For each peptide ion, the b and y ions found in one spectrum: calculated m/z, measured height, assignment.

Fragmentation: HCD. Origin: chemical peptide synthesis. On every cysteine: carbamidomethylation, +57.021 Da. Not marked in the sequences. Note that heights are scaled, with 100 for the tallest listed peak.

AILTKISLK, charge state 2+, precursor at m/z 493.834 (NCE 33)
  802.540, 100 (y7)
  689.456, 64 (y6)
  185.128, 46 (b2)
  401.773, 33 (y7^2)
  588.408, 22 (y5)
  347.229, 19 (y3)
  460.313, 19 (y4)
  147.113, 14 (y1)
  458.315, 10 (y8^2)
  298.213, 6 (b3)
  345.231, 5 (y6^2)
  260.197, 4 (y2)
  727.471, 3 (b7)
  399.260, 3 (b4)
  640.439, 2 (b6)
  915.624, 2 (y8)
  294.708, 1 (y5^2)
  840.555, 1 (b8)
  527.355, 1 (b5)

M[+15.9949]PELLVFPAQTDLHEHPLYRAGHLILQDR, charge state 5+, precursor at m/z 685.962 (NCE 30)
  699.375, 100 (b6)
  860.786, 98 (y22^3)
  600.306, 77 (b5)
  828.435, 68 (y21^3)
  776.441, 47 (y13^2)
  762.070, 46 (y19^3)
  804.756, 40 (y20^3)
  846.443, 36 (b7)
  487.222, 30 (b4)
  175.119, 30 (y1)
  844.971, 24 (y14^2)
  690.045, 22 (y17^3)
  671.373, 21 (y11^2)
  728.387, 16 (y18^3)
  909.492, 15 (y15^2)
  531.289, 15 (y4)
  245.095, 14 (b2)
  374.138, 14 (b3)
  517.963, 14 (y13^3)
  652.350, 12 (y16^3)
  978.022, 11 (y16^2)
  909.809, 8 (y23^3)
  644.373, 7 (y5)
  1142.591, 7 (b10)
  1142.601, 7 (y19^2)
  1034.564, 7 (y17^2)
  563.650, 5 (y14^3)
  1092.077, 4 (y18^2)
  727.915, 3 (y12^2)
  1093.586, 3 (y28^3)

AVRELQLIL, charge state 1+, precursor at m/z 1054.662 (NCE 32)
  923.567, 100 (b8)
  810.483, 54 (b7)
  697.399, 46 (b6)
  327.214, 45 (b3)
  456.257, 36 (b4)
  569.341, 31 (b5)
  884.556, 22 (y7)
  171.113, 8 (b2)

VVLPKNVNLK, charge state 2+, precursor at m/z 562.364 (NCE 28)
  812.499, 100 (y7)
  199.144, 86 (b2)
  463.295, 65 (y8^2)
  406.753, 56 (y7^2)
  925.583, 27 (y8)
  312.228, 13 (b3)
  512.829, 11 (y9^2)
  587.351, 8 (y5)
  147.113, 8 (y1)
  715.446, 7 (y6)
  864.530, 4 (b8)
  260.197, 4 (y2)
  358.227, 4 (y6^2)
  374.240, 3 (y3)
  1024.651, 2 (y9)
  473.308, 2 (y4)
  750.487, 2 (b7)
  977.614, 2 (b9)
  651.419, 1 (b6)
  409.281, 1 (b4)
  432.769, 1 (b8^2)
  489.311, 1 (b9^2)
  294.179, 1 (y5^2)

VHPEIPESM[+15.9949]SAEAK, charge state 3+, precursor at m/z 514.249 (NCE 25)
  576.314, 100 (b5)
  483.216, 66 (y9^2)
  739.329, 47 (y7)
  237.135, 42 (b2)
  505.262, 35 (y5)
  463.230, 23 (b4)
  370.168, 22 (y7^2)
  802.409, 19 (b7)
  652.297, 19 (y6)
  965.424, 15 (y9)
  337.187, 14 (b6^2)
  218.150, 13 (y2)
  868.372, 13 (y8)
  652.806, 13 (y12^2)
  418.230, 6 (y4)
  401.708, 6 (b7^2)
  721.335, 5 (y13^2)
  326.652, 5 (y6^2)
  147.113, 5 (y1)
  889.441, 4 (b8)
  662.298, 2 (b12^2)
  347.193, 2 (y3)
  445.224, 2 (b8^2)
  1078.509, 2 (y10)
  539.758, 1 (y10^2)

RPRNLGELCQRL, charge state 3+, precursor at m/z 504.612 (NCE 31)
  678.364, 100 (y11^2)
  689.376, 85 (y5)
  576.292, 84 (y4)
  412.230, 42 (b7^2)
  875.440, 41 (y7)
  132.102, 31 (y1)
  548.788, 27 (b9^2)
  468.772, 23 (b8^2)
  612.817, 22 (b10^2)
  205.635, 14 (b3^2)

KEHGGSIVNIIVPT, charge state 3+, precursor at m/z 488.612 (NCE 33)
  217.118, 100 (y2)
  461.741, 54 (b9^2)
  518.283, 42 (b10^2)
  922.474, 16 (b9)
  1035.558, 11 (b10)
  120.066, 10 (y1)
  404.719, 8 (b8^2)
  574.825, 6 (b11^2)
  808.431, 5 (b8)
  709.363, 5 (b7)
  316.187, 3 (y3)
  355.185, 2 (b7^2)
  1148.642, 2 (b11)
  258.145, 2 (b2)
  395.204, 1 (b3)
  596.279, 1 (b6)
  624.359, 1 (b12^2)

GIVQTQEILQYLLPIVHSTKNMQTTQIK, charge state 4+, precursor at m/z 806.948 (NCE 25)
  863.469, 100 (y15^2)
  920.011, 32 (y16^2)
  1058.085, 32 (y18^2)
  976.554, 27 (y17^2)
  575.982, 20 (y15^3)
  171.113, 18 (b2)
  1122.115, 17 (y19^2)
  270.181, 14 (b3)
  1178.656, 12 (y20^2)
  869.473, 9 (b8)
  786.107, 9 (y20^3)
  758.401, 9 (y13^2)
  943.184, 7 (y24^3)
  708.867, 7 (y12^2)
  613.677, 7 (y16^3)
  963.493, 6 (y8)
  748.412, 5 (y19^3)
  705.726, 5 (y18^3)
  756.389, 5 (b7)
  1299.720, 5 (y22^2)
  147.113, 5 (y1)
  814.943, 5 (y14^2)
  1273.679, 4 (b11)
  398.240, 4 (b4)
  849.450, 4 (y7)
  627.346, 3 (b6)
  1416.726, 3 (y12)
  499.287, 3 (b5)
  260.197, 3 (y2)
  640.337, 2 (y11^2)
  590.351, 2 (y5)

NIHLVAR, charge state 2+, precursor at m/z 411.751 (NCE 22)
  298.187, 100 (y5^2)
  595.367, 54 (y5)
  458.309, 28 (y4)
  365.193, 14 (b3)
  354.729, 12 (y6^2)
  345.224, 11 (y3)
  228.134, 9 (b2)
  478.277, 4 (b4)
  246.156, 3 (y2)
  175.119, 2 (y1)
  577.346, 2 (b5)
  648.383, 1 (b6)
  708.452, 1 (y6)
  289.176, 1 (b5^2)

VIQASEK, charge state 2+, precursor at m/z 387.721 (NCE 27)
  562.283, 100 (y5)
  675.367, 43 (y6)
  434.225, 34 (y4)
  147.113, 24 (y1)
  213.160, 24 (b2)
  363.187, 21 (y3)
  338.187, 7 (y6^2)
  276.155, 7 (y2)
  341.218, 3 (b3)
  281.645, 2 (y5^2)
  412.255, 1 (b4)

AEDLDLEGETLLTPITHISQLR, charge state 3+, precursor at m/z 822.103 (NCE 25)
  904.499, 100 (y16^2)
  839.978, 99 (y15^2)
  1018.555, 77 (y18^2)
  316.114, 54 (b3)
  961.041, 53 (y17^2)
  1132.610, 33 (y20^2)
  1064.621, 30 (y9)
  201.087, 24 (b2)
  544.225, 24 (b5)
  583.338, 20 (y10^2)
  786.352, 20 (b7)
  1075.097, 20 (y19^2)
  532.814, 19 (y9^2)
  657.309, 18 (b6)
  746.946, 17 (y13^2)
  811.467, 16 (y14^2)
  639.880, 12 (y11^2)
  429.198, 12 (b4)
  1165.669, 11 (y10)
  175.119, 8 (y1)
  503.294, 7 (y4)
  696.422, 5 (y12^2)